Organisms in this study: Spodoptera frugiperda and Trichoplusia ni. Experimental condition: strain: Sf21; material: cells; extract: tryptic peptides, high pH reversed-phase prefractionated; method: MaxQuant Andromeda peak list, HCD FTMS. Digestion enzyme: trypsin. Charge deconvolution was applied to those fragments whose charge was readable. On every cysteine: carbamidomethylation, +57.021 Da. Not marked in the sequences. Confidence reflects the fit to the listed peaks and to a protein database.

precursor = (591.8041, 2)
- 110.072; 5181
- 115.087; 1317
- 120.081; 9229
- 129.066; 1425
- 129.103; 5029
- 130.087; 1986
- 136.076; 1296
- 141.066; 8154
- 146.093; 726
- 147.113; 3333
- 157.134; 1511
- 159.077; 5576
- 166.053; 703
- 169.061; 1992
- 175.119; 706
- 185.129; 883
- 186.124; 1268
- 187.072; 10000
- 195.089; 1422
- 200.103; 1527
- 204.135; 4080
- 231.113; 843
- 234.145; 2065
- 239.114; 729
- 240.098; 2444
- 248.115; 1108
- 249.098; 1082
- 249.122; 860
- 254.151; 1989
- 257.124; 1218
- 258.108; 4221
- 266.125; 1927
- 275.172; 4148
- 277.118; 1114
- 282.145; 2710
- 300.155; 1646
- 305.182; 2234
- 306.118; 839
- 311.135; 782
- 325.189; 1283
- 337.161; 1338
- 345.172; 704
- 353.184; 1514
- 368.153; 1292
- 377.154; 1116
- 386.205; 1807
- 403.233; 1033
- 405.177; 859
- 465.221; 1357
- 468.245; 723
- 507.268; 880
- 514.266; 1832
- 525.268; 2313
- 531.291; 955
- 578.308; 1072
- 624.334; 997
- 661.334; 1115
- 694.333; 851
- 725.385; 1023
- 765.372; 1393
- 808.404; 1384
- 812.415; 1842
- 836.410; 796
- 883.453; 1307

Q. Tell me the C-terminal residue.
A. The residue is lysine (K).

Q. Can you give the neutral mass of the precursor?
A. 1181.594 Da, found by subtracting 1.00728 from the m/z and multiplying the difference by 2.

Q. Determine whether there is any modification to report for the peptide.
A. Modifications to report: none.

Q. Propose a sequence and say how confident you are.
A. EGLASTVGYASK (high, 99%)

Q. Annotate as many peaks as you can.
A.
- y1, 147.113
- y2, 234.145
- y3, 305.182
- y4, 468.245
- y5, 525.268
- y6, 624.334
- y7, 725.385
- y8, 812.415
- y9, 883.453
- b2, 187.072
- b3, 300.155
- y1-H2O, 129.103
- y1-NH3, 130.087
- b2-H2O, 169.061
- b3-H2O, 282.145
- b4-H2O, 353.184
- a2, 159.077
- Imm-Y, 136.076

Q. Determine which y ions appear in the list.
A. y1, y2, y3, y4, y5, y6, y7, y8 and y9.

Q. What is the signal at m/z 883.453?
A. Peak m/z 883.453 -> y9: the last 9 residues (ASTVGYASK), charge 1+.

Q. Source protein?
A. peptidylprolyl isomerase (LOC118269677, A0A9R0F5N1, Spodoptera frugiperda), residues 483 to 494; number of other genes with the same peptide: 2.

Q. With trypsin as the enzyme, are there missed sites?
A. Missed sites: 0.